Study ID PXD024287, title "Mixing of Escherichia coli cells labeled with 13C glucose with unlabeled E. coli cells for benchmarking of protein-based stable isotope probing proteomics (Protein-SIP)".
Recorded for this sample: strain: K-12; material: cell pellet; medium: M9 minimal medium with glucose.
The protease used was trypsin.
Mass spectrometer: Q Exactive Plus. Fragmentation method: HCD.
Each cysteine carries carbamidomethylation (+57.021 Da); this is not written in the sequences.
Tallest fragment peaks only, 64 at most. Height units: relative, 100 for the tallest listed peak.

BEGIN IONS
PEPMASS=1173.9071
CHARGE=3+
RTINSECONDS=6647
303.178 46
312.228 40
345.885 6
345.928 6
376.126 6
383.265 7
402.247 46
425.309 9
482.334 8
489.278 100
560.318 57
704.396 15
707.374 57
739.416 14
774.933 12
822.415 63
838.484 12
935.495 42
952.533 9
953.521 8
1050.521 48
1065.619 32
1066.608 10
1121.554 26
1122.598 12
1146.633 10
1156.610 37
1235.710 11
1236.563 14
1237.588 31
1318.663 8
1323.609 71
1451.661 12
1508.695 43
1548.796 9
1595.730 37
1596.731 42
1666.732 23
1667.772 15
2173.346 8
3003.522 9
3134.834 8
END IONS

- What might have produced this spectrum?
  LVVLGGPAMNIGLGGGAASSMASGQSDADLDFASVQR (high, 99%)

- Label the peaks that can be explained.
  303.178 = y2; 312.228 = b3; 402.247 = y3; 425.309 = b4; 482.334 = b5; 489.278 = y4; 560.318 = y5; 707.374 = y6; 822.415 = y7; 838.484 = b9; 935.495 = y8; 952.533 = b10; 1050.521 = y9; 1065.619 = b11; 1121.554 = y10; 1235.710 = b13; 1236.563 = y11; 1323.609 = y12; 1451.661 = y13; 1508.695 = y14; 1595.730 = y15; 1596.731 = y15 isotope

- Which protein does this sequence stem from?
  Phosphoribosylformylglycinamidine synthase (purL, Q8XA46), residues 436 to 472.